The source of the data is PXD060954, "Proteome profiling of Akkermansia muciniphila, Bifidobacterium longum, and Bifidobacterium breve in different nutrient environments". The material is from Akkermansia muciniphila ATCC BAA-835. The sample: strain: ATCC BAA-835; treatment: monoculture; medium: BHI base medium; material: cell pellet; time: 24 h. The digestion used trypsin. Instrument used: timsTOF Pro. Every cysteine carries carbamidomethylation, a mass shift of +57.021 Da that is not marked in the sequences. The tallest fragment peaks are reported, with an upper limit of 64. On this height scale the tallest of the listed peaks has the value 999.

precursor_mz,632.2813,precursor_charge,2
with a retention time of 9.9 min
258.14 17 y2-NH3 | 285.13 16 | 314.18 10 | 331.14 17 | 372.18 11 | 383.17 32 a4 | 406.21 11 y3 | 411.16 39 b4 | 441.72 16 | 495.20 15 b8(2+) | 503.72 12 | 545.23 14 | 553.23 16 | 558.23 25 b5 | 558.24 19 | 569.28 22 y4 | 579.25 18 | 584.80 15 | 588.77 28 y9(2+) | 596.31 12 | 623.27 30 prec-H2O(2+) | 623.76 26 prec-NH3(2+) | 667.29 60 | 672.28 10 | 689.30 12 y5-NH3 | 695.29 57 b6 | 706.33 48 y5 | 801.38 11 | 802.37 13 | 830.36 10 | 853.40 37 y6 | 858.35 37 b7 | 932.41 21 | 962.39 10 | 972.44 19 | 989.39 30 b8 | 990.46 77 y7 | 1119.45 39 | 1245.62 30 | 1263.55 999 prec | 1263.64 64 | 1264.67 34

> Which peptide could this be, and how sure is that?
SADHFHYMQK, 0.99

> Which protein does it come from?
Glycoside hydrolase family 57 (Amuc_1868, B2UN71), residues 342 to 351.

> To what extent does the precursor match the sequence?
-1.7 ppm, based on a calculated m/z of 632.2824.

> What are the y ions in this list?
y3, y4, y5, y6, y7 and y9.